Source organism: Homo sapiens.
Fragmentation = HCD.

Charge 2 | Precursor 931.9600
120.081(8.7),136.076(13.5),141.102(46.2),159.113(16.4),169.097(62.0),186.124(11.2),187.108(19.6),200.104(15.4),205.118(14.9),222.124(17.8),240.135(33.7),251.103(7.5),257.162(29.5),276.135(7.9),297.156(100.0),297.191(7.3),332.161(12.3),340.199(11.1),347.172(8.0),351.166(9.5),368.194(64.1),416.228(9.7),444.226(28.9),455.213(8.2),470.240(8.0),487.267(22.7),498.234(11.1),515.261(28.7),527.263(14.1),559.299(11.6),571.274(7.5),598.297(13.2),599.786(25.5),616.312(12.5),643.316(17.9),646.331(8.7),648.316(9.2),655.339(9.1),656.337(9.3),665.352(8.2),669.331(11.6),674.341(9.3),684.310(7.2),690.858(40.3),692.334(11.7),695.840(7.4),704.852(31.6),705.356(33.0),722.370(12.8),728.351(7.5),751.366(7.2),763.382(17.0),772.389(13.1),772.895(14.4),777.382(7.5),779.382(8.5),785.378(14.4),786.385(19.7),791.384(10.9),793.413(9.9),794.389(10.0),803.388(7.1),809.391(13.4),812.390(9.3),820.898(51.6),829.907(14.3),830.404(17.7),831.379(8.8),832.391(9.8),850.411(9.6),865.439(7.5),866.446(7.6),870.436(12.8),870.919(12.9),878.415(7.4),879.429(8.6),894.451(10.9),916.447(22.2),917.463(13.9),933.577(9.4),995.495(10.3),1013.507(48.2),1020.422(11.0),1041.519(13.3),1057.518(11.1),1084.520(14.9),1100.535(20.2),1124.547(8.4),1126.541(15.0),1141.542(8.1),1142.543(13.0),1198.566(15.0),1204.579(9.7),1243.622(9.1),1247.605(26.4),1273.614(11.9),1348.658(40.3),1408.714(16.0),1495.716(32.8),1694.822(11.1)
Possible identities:
1. APAQFTFSPHGGPIYSVS (confident)
Modifications: none
Molecular formula: C87H123N21O25
Backbone bonds with an ion: 16 of 17
Protein: Cytoplasmic dynein 2 intermediate chain 2 (DYNC2I2, Q96EX3)
Protein positions: 382-399
Protein's organism: Homo sapiens
Measured neutral mass: 1861.905 Da
Peak labels: 120.08 F immonium, 136.08 Y immonium, 141.10 a(2), 169.10 b(2), 187.11 y(2)-H2O, 200.10 int(AQ), 205.12 y(2), 222.12 b(3)-H2O, 240.14 b(3), 251.10 int(YS), 276.14 int(QF), 297.16 int(PAQ), 332.16 int(FSP), 340.20 a(4), 347.17 int(AQF), 351.17 b(4)-NH3, 368.19 b(4), 444.23 int(PAQF), 455.21 y(4), 487.27 a(5), 498.23 b(5)-NH3, 515.26 b(5), 559.30 int(PHGGPI), 571.27 b(11)++, 598.30 b(6)-H2O, 599.79 b(12)++, 616.31 b(6), 648.32 b(13)++, 665.35 y(6), 695.84 b(14)-H2O++, 704.85 b(14)++, 705.36 b(14)++ 13C, 722.37 y(7), 763.38 b(7), 777.38 b(15)-H2O++, 779.38 y(8), 786.39 b(15)++, 803.39 y(15)-H2O++, 812.39 y(15)++, 820.90 b(16)-H2O++, 829.91 b(16)++, 830.40 b(16)++ 13C, 832.39 b(8)-H2O, 850.41 b(8), 870.44 b(17)-H2O++, 870.92 b(17)-NH3++, 879.43 b(17)++, 916.45 y(9), 995.50 y(10)-H2O, 1013.51 y(10), 1084.52 b(10), 1100.54 y(11), 1141.54 b(11), 1198.57 b(12), 1247.61 y(12), 1348.66 y(13), 1408.71 b(14), 1495.72 y(14), 1694.82 y(16)